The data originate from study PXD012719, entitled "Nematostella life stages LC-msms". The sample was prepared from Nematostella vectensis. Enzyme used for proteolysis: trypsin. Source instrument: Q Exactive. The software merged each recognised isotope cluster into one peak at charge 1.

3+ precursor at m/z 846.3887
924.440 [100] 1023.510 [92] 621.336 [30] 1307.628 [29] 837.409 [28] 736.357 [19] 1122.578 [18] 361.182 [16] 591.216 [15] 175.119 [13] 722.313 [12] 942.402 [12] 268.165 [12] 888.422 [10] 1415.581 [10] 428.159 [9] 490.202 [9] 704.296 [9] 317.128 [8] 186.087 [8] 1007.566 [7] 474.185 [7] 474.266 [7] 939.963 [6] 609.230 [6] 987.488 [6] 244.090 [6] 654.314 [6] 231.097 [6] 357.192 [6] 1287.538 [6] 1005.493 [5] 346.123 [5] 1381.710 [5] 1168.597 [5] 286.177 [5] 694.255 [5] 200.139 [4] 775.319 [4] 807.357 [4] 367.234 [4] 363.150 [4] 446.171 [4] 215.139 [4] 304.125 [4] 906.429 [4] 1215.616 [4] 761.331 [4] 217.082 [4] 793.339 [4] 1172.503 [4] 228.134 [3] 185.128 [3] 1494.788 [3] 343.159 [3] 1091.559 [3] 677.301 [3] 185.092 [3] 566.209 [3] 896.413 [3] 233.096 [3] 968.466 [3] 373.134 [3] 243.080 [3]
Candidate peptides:
1. EMGQYLGYTEDQVVSTDFIGER (0.99)
Modifications: none
Chemical formula: C110H165N27O40S
Matched intensity: 75%
Cleavages seen: 14 of 21
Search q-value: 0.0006
Protein match: Glyceraldehyde-3-phosphate dehydrogenase (NEMVEDRAFT_v1g243086, A7S5Y2)
Observed mass: 2536.144 Da
Order not fixed by the main ion series: E1-Q4, G7-Y8, T9-E10, D11-Q12, G20-E21
Peak annotations:
- y1+, 175.119
- int. GQ, 186.087
- int. QV-CO, 200.139
- int. TD, 217.082
- int. QV, 228.134
- int. TE, 231.097
- a2+, 233.096
- b2-H2O+, 243.080
- int. VVS-H2O, 268.165
- int. VVS, 286.177
- int. MGQ, 317.128
- int. DQV, 343.159
- int. TED, 346.123
- y3+, 361.182
- int. EDQ, 373.134
- b4-H2O+, 428.159
- b4+, 446.171
- int. TEDQ, 474.185
- y4+, 474.266
- b5-H2O+, 591.216
- b5+, 609.230
- y5+, 621.336
- b6-H2O+, 704.296
- b6+, 722.313
- y6+, 736.357
- b7-H2O+, 761.331
- y7+, 837.409
- y8-H2O+, 906.429
- y8+, 924.440
- b8+, 942.402
- y9-H2O+, 1005.493
- y9+, 1023.510
- y10+, 1122.578
- b10+, 1172.503
- b12+, 1415.581